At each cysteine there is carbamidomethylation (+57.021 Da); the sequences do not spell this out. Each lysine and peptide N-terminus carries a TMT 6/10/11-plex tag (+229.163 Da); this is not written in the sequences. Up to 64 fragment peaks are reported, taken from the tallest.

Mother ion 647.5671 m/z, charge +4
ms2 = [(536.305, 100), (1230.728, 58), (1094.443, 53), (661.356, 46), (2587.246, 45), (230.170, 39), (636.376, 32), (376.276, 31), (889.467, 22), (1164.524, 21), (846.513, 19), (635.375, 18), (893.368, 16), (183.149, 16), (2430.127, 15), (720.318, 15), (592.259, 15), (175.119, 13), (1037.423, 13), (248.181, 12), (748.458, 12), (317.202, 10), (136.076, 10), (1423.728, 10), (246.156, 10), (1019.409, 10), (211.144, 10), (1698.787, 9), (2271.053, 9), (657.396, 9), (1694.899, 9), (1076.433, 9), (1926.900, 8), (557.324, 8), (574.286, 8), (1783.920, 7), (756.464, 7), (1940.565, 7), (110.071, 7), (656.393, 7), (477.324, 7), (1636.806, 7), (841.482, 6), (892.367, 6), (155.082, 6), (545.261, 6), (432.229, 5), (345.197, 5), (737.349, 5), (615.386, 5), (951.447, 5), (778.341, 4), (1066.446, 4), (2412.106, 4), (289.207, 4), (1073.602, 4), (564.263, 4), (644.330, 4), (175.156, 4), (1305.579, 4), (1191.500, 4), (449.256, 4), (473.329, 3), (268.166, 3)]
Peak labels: 175.119 (y1) | 661.356 (y5) | 889.467 (y7) | 1164.524 (y9) | 1636.806 (y11) | 2271.053 (y16) | 317.202 (b1) | 574.286 (b3) | 737.349 (b4) | 951.447 (b6) | 1423.728 (b8) | 1698.787 (b10) | 1926.900 (b12) | 545.261 (y4-NH3) | 644.330 (y5-NH3) | 289.207 (a1) | 2587.246 (precursor) | 136.076 (immonium Y) | 230.170 (whole tag)
Proposed peptide: SPCYVDKN(+0.98)CDLDVACRR [very strong, 99%]
Monoisotopic mass: 2586.2395 Da | Bond coverage: 8 of 16 | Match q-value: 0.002 | Protein's organism: Homo sapiens | Neutral mass: 2586.239 Da | Order not shown by the fragments: P2-C3, V5-D6, K7-N8, C9-D10, L11-D12, V13-R16

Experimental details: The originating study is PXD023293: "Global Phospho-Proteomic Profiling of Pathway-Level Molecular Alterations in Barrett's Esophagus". The sample under study is from Homo sapiens. Sample conditions: material: esophageal biopsy; multiplexed: Barrett's esophagus, paired adjacent normal and non-Barrett's control biopsies. The digest was prepared with trypsin. The instrument was Q Exactive HF-X. Charge deconvolution was applied to those fragments whose charge was readable.